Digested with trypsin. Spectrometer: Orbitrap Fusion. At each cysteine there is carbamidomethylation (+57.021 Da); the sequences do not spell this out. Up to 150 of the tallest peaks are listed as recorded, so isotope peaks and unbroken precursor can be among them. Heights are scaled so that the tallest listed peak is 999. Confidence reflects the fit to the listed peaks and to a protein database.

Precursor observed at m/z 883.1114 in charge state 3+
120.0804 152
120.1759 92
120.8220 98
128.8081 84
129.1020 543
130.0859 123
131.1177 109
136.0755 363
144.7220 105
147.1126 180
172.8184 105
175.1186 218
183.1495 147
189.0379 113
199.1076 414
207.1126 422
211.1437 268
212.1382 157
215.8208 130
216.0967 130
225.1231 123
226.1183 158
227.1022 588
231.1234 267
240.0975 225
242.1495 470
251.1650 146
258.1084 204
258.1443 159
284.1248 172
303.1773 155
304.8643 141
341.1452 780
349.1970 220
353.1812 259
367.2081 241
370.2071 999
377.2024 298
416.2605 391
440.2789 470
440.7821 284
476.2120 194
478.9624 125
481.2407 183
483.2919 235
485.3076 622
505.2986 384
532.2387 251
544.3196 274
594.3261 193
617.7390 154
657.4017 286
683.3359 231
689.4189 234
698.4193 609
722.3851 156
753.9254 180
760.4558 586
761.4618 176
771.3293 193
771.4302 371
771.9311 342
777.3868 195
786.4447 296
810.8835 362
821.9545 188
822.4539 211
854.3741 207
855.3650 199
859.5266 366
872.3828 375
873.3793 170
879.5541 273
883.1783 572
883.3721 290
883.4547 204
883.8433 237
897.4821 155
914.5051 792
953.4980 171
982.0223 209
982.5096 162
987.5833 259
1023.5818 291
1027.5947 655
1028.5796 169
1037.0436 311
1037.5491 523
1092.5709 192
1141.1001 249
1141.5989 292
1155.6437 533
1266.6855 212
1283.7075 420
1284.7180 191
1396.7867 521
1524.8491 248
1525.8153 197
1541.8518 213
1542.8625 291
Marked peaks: 760.4558: y7; 129.1020: y1-18; 1037.5491: y19^2 M+1; 207.1126: a2; 505.2986: y4; 771.4302: y14^2; 859.5266: y8; 136.0755: Imm-Y; 771.9311: y14^2 M+1; 1037.0436: y19^2; 377.2024: y3; 1542.8625: y14 M+1; 987.5833: y9; 689.4189: y6; 1541.8518: y14; 822.4539: y15^2 M+1; 821.9545: y15^2; 147.1126: y1; 761.4618: y7 M+1; 258.1443: y2-18; 120.0804: Imm-F; 130.0859: y1-17
Assignment: AYPENPADFTPLSQEQVAAIKTEK
Conf.: good
Mods: none; Matched intensity: 24%; Backbone bonds with an ion: 10 of 23; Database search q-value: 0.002; Order not fixed by the main ion series: A1-N5, P6-F9, P11-E15, A19-I20, T22-E23